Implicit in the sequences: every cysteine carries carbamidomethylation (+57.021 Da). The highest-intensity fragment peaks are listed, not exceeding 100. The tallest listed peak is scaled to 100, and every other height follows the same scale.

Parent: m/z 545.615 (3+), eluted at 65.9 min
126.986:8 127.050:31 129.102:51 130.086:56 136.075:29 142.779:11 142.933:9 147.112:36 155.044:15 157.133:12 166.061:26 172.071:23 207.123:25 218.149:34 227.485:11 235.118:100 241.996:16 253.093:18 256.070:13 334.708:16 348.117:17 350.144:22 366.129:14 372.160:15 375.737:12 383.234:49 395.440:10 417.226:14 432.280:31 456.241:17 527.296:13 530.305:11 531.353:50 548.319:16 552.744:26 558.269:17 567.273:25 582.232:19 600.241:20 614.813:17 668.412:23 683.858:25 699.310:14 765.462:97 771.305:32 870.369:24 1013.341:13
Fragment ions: 235.118 (internal-PH), 765.462 (y7), 130.086 (y1-NH3), 129.102 (y1-H2O), 531.353 (y5), 383.234 (y7++), 147.112 (y1), 218.149 (y2), 771.305 (b7), 432.280 (y4), 136.075 (immonium Y), 552.744 (b10++), 683.858 (y12++), 207.123 (internal-PH-CO), 870.369 (b8), 172.071 (b2), 668.412 (y6), 350.144 (internal-PHD), 600.241 (internal-PHDSY), 253.093 (internal-HD), 456.241 (y12+++), 348.117 (internal-DSY-H2O), 548.319 (internal-PHVTI), 334.708 (y6++), 155.044 (b2-NH3), 366.129 (internal-DSY), 699.310 (internal-PHDSYV)
Peptide: GNPHDSYVPHVTIAK, probability 99%
Intensity explained: 74%; Cleavages seen: 9 of 14; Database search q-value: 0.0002; Neutral mass: 1633.823 Da; Order not fixed by the main ion series: G1-N2, H4-Y7, T12-I13

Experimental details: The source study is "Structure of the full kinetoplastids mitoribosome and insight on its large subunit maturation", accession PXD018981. Species in the dataset: Leishmania tarentolae and Trypanosoma cruzi cruzi. Proteins precipitated in cold ammonium acetate/methanol, digested with trypsin, analysed by nanoLC-MS/MS on a Q Exactive Plus with EASY-nanoLC 1000, label-free. Protein digestion was performed with trypsin.